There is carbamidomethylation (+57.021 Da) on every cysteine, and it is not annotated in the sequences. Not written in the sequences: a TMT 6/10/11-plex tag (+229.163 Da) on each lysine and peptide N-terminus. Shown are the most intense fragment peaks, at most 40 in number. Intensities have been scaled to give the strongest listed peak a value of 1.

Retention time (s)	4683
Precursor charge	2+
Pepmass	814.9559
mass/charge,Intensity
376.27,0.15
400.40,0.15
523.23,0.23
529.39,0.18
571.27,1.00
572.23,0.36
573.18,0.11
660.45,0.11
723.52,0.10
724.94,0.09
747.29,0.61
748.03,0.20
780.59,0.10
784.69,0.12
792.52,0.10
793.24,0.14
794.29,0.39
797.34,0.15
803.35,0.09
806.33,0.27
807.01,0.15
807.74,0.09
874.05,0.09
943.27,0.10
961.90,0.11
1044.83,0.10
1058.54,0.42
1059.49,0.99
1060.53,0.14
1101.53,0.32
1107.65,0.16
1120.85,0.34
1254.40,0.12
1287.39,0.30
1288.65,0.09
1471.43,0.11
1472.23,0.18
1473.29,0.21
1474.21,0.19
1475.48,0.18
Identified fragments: 400.40 -> y7^2; 571.27 -> y5; 572.23 -> y5 M+1; 660.45 -> b4; 1058.54 -> b8
Proposed peptide: VTETLGLDPEVAR - 0.60
Neutral mass: 1627.897 Da

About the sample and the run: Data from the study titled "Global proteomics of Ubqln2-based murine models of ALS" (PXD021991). Organisms in this study: Homo sapiens and Mus musculus. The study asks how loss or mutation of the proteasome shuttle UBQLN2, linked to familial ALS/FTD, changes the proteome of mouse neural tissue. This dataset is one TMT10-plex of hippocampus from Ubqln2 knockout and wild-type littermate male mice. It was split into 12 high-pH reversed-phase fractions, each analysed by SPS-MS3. Sample details: material: hippocampus; tmt channels: Ubqln2 knockout and wild type littermates mixed; method: TMT10-plex SPS-MS3, Orbitrap Fusion; fraction: 1. Peptides were produced with trypsin as the protease. Dissociation method: CID. Expect fragment mass errors of up to 0.5 m/z.